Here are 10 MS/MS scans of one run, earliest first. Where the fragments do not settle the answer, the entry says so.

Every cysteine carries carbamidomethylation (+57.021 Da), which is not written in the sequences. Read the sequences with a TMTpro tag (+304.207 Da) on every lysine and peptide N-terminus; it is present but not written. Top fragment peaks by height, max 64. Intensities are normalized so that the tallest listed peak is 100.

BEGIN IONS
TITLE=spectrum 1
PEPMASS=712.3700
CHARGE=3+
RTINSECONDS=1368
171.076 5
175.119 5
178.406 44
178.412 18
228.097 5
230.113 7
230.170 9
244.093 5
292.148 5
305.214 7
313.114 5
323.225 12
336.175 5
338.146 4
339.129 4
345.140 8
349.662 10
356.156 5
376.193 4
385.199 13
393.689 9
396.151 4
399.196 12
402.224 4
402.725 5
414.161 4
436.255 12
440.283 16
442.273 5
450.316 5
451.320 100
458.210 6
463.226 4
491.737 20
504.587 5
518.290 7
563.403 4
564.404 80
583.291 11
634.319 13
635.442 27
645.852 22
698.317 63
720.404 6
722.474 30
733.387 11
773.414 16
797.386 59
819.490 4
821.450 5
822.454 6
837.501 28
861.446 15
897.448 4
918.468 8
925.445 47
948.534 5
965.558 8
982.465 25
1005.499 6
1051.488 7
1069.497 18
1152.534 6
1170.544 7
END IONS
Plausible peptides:
1. MM(+15.99)DVQGSTQDSAIK (prob. 0.95)
Calculated monoisotopic mass: 2134.0895 Da
Specificity: one end was not made by the enzyme
Ions assigned:
y1	451.320
y2	564.404
b3	698.317
b4	797.386
b5	925.445
y4	722.474
y5	837.501
y3	635.442
b6	982.465
b7	1069.497
b5-CH4SO	861.446
b3-CH4SO	634.319
b1	436.255
b2	583.291
b4-CH4SO	733.387
y6	965.558
b6-CH4SO	918.468
int(TQD)	345.140
int(TQ)	230.113
b8	1170.544
cleaved tag	305.214
b7-H2O	1051.488
b8-H2O	1152.534
b7-CH4SO	1005.499
y6-NH3	948.534
int(QD)	244.093
y5-H2O	819.490
a5	897.448

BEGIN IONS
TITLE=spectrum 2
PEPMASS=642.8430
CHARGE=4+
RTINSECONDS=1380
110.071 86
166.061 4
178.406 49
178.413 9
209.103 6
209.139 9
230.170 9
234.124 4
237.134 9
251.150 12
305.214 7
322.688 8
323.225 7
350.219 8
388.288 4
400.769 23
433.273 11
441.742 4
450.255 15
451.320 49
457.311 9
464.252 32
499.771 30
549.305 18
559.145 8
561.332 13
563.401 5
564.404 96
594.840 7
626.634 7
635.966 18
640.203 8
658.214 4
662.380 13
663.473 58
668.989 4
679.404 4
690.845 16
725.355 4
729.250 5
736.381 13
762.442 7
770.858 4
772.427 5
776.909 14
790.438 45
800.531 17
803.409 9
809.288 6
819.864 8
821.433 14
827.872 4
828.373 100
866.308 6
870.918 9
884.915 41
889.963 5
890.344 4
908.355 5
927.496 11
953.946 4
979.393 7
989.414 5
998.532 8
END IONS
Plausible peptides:
1. QQTQHAVEGD(-18.01)CDIHVLK (prob. 0.55)
2. QQTQHAVE(-18.01)GDCDIHVLK (prob. 0.30)
Ions assigned (top candidate):
b12++	828.373
y2	564.404
H immonium	110.071
y3	663.473
y1	451.320
b4	790.438
b13++	884.915
b5++	464.252
b6++	499.771
y4++	400.769
b7++	549.305
b14+++	635.966
y4	800.531
b10++	690.845
y12++	821.433
y11-H2O++	776.909
b3	662.380
b2	561.332
y10++	736.381
int(IH)	251.150
b1	433.273
b5	927.496
y5++	457.311
int(HV)	237.134
int(HV-CO)	209.139
b12-NH3++	819.864
b6	998.532
int(IHV)	350.219
y7++	594.840
cleaved tag	305.214
a4	762.442
int(HA)	209.103
b4-H2O	772.427
y13++	889.963
b11++	770.858
b15+++	668.989

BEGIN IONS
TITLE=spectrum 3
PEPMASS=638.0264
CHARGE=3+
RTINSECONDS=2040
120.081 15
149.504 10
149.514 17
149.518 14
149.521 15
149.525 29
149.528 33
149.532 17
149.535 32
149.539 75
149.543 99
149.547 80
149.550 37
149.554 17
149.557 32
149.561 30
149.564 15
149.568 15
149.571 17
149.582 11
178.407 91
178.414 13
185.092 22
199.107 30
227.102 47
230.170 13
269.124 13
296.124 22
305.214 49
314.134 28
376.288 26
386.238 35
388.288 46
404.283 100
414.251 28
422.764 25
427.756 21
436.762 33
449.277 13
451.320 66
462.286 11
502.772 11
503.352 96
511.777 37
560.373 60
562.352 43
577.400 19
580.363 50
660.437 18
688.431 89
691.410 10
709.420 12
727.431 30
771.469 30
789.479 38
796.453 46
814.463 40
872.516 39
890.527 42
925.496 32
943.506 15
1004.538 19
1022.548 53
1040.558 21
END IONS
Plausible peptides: no confident match

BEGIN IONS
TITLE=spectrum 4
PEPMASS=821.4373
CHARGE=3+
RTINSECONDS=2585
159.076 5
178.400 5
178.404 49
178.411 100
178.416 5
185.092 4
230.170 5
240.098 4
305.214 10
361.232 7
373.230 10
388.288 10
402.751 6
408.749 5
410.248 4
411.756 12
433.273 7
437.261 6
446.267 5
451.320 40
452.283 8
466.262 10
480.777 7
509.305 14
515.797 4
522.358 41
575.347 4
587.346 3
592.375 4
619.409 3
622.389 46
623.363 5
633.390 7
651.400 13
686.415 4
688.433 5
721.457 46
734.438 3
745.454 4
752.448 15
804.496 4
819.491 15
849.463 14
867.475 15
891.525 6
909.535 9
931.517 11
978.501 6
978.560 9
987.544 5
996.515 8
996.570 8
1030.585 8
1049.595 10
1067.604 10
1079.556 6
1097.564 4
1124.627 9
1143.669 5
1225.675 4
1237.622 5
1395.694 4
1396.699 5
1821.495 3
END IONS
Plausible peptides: no reliable match

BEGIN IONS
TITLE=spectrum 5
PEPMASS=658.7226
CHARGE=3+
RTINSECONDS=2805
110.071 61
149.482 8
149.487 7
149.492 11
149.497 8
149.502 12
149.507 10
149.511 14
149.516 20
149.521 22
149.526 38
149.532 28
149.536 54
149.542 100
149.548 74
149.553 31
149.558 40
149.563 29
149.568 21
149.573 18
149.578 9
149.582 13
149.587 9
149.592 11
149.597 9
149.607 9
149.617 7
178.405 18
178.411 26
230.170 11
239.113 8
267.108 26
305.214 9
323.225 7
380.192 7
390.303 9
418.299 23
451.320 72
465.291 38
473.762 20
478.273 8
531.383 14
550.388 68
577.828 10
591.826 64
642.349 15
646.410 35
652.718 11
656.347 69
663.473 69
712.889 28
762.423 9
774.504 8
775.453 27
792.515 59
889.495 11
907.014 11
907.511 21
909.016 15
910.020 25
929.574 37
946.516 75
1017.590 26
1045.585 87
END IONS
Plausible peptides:
1. IIDENGVHELVK (prob. 0.99)
Calculated monoisotopic mass: 1973.1443 Da
Specificity: one end was not made by the enzyme
Ions assigned:
b7	1045.585
b6	946.516
y1	451.320
y3	663.473
b9++	656.347
y2	550.388
b8++	591.826
H immonium	110.071
y4	792.515
y5++	465.291
y5	929.574
b3	646.410
b10++	712.889
b4	775.453
a7	1017.590
int(HE)	267.108
b1	418.299
b2	531.383
b5	889.495
precursor-H2O+++	652.718
cleaved tag	305.214
b11++	762.423
a1	390.303
int(HE-CO)	239.113
y4-H2O	774.504
int(HEL)	380.192

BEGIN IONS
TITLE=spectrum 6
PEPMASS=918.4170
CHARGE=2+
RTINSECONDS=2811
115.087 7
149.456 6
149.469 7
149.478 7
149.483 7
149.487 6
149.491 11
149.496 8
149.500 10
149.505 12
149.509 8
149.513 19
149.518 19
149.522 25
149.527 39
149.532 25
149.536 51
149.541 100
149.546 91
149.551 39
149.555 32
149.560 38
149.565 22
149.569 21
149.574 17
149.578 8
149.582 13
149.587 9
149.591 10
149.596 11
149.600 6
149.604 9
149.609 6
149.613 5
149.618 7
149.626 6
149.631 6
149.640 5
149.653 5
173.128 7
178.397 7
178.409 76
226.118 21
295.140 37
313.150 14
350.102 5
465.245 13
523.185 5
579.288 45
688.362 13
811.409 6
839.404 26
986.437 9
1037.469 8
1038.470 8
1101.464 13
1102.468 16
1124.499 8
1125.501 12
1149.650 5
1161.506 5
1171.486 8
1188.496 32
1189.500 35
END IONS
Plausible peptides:
1. CNPYM(+15.99)DSPQSIGF (prob. 0.70)
Ions assigned:
b2	579.288
b7 M+1	1189.500
b7	1188.496
b4	839.404
b6 M+1	1102.468
b6	1101.464
b1	465.245
b5	986.437
b6-CH4SO M+1	1038.470
b6-CH4SO	1037.469
b7-CH4SO	1124.499
a4	811.409

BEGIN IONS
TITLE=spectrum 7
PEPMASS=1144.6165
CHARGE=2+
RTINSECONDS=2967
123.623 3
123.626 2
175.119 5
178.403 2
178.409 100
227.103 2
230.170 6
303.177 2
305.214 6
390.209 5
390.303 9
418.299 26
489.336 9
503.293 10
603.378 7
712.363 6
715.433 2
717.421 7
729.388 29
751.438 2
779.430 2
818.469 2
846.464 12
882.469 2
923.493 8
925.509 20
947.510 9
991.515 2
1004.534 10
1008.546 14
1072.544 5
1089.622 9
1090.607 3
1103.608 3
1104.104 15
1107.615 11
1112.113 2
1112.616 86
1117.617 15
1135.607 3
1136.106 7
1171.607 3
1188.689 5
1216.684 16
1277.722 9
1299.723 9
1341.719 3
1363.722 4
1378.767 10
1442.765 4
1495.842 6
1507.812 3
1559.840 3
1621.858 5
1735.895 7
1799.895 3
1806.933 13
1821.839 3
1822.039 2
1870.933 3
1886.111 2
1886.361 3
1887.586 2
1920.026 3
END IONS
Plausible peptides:
1. LANNETGIVM(+15.99)PVPEISQR (prob. 0.99)
Calculated monoisotopic mass: 2287.2167 Da
Specificity: one end was not made by the enzyme
Ions assigned:
precursor-CH4SO++	1112.616
y6	729.388
b1	418.299
y8	925.509
b9	1216.684
b8	1117.617
y9-CH4SO	1008.546
y17-CH4SO	1806.933
b5	846.464
y10-CH4SO	1107.615
y13-CH4SO	1378.767
y4	503.293
b7	1004.534
b2	489.336
b10-CH4SO	1299.723
a8	1089.622
a1	390.303
y12-CH4SO	1277.722
b6	947.510
y16-CH4SO	1735.895
b3	603.378
b4	717.421
precursor-NH3++	1136.106
cleaved tag	305.214
b12-CH4SO	1495.842
y6-NH3	712.363
y1	175.119
a9	1188.689
y15-CH4SO	1621.858
y9	1072.544
y3	390.209
b10	1363.722
y13	1442.765
y17	1870.933
b12	1559.840
y12	1341.719
y10	1171.607
y16	1799.895
precursor-H2O++	1135.607
y14-CH4SO	1507.812
y2	303.177
a5	818.469

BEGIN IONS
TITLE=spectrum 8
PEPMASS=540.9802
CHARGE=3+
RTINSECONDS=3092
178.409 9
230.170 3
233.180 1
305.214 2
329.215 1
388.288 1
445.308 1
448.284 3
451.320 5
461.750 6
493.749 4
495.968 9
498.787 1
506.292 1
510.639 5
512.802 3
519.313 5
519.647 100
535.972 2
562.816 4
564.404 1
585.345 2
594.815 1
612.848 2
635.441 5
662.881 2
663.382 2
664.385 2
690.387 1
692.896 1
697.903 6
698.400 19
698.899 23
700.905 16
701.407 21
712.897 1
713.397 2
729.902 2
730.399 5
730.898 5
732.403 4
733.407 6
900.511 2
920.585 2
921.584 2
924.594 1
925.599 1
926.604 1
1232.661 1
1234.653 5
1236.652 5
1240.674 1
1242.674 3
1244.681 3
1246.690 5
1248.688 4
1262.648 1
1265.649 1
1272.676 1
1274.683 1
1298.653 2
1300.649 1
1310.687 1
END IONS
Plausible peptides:
1. M(+15.99)NVLADALK + a sodium ion in place of a proton (+21.982 Da) (site open) (prob. 0.40)
Ions assigned:
precursor-CH4SO+++	519.647
y7-H2O++	519.313
y3	635.441
y1	451.320
y8++	585.345
cleaved tag	305.214
y2	564.404

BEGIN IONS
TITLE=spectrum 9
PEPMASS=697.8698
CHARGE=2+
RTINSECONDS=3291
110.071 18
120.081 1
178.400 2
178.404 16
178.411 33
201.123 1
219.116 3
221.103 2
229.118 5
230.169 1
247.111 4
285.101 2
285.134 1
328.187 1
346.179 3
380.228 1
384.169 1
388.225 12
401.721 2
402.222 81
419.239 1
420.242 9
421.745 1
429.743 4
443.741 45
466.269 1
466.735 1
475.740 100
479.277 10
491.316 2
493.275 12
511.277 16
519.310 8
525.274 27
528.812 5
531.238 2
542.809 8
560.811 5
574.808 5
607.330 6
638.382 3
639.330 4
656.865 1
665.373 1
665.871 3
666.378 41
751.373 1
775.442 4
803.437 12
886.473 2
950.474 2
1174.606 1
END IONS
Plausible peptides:
1. DVFHM(+15.99)VVEV (prob. 0.99)
Calculated monoisotopic mass: 1393.7236 Da
Specificity: one end was not made by the enzyme
Ions assigned:
b5++	475.740
b4++	402.222
b3	666.378
b6++	525.274
H immonium	110.071
b4	803.437
b1	420.242
b2	519.310
b7++	574.808
y2-H2O	229.118
int(M(+15.99)V)	247.111
a4	775.442
b8++	639.330
int(M(+15.99)VV)	346.179
a3	638.382
int(M(+15.99)V-CO)	219.116
precursor-CH4SO++	665.871
int(HM(+15.99))	285.101
b5-CH4SO	886.473
b5	950.474
a2	491.316
int(VFHM(+15.99))	531.238
F immonium	120.081
y3-H2O	328.187
b5-H2O++	466.735
int(FH)	285.134
int(HM(+15.99)V)	384.169

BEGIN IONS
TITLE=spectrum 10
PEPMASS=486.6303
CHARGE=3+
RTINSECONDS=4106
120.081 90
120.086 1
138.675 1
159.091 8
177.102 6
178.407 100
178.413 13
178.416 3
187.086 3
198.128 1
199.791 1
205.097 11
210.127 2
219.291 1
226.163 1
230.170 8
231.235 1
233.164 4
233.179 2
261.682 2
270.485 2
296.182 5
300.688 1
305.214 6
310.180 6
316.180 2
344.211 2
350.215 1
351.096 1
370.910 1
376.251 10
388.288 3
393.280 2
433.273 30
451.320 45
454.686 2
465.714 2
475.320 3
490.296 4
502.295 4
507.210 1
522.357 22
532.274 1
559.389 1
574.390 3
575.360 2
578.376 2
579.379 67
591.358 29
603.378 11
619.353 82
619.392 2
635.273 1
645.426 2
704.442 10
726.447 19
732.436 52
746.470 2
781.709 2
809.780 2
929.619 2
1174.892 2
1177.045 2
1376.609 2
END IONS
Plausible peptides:
1. AGWLFGAK (prob. 0.99)
Calculated monoisotopic mass: 1456.8688 Da
Specificity: one end was not made by the enzyme
Ions assigned:
F immonium	120.081
b3	619.353
y3	579.379
b4	732.436
y1	451.320
b2	433.273
a3	591.358
y2	522.357
y4	726.447
int(FG)	205.097
a4	704.442
b1	376.251
W immonium	159.091
cleaved tag	305.214
int(FG-CO)	177.102
y2++	261.682
y1++	226.163

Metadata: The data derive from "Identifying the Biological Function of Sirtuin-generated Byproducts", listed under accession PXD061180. The analysed material came from Homo sapiens. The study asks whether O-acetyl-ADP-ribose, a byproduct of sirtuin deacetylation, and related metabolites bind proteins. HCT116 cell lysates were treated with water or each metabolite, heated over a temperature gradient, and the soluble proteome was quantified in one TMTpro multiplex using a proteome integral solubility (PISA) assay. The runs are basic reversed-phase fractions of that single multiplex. Experimental condition: strain: HCT116; material: cell lysate; extract: soluble fraction after 48-58 °C heat gradient; multiplexed treatments: water control, O-acetyl-ADP-ribose, ADP-ribose, nicotinamide, NAD, AMP (1 mM each). Cleaved with trypsin. Spectra were recorded on Orbitrap Fusion Lumos using HCD fragmentation.